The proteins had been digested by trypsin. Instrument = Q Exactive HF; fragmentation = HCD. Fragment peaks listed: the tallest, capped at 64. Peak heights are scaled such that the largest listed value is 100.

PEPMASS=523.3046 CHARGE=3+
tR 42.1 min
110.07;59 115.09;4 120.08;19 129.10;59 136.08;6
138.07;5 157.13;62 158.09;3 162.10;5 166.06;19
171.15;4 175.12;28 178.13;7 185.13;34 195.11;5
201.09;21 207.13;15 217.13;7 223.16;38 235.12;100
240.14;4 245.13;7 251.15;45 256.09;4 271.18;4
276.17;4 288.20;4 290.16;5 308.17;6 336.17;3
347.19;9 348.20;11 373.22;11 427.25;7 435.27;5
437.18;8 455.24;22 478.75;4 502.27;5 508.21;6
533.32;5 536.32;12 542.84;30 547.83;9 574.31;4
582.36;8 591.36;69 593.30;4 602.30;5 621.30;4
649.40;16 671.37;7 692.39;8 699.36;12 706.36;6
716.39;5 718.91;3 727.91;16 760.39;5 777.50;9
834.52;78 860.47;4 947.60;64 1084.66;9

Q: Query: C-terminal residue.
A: Arginine (R).

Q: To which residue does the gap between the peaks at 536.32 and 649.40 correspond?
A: Peak-to-peak difference 113.08; matches leucine or isoleucine (L/I), residue mass 113.08.

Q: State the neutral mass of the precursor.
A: Result 1566.892 Da; calc: (m/z − 1.00728) × 3.

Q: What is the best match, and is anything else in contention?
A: IASDPHLGKLTFIR
Confidence in the match: near certain

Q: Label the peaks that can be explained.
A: y1 +R = 175.12, y2 +I = 288.20, y3 +F = 435.27, y4 +T = 536.32, y5 +L = 649.40, y6 +K = 777.50, y7 +G = 834.52, y8 +L = 947.60, y9 +H = 1084.66, y9^2+ = 542.84, y10^2+ +P = 591.36, y12^2+ +SD = 692.39, y13^2+ +A = 727.91, b2 +IA = 185.13, b6 = 621.30, y1-17 = 158.09, y2-17 = 271.18, y10-18^2+ = 582.36, y13-18^2+ = 718.91, a2 = 157.13, a6 = 593.30, internal PH-28 = 207.13, internal PH = 235.12, internal PHL = 348.20, internal SDPH = 437.18, internal PHLGK = 533.32, imm. H = 110.07, imm. F = 120.08
Probable co-eluting peptide: HLGFPFKEA, charge 2, m/z 523.28; its peaks: b2 = 251.15, b3 = 308.17, y3 = 347.19, b4 = 455.24, b6 = 699.36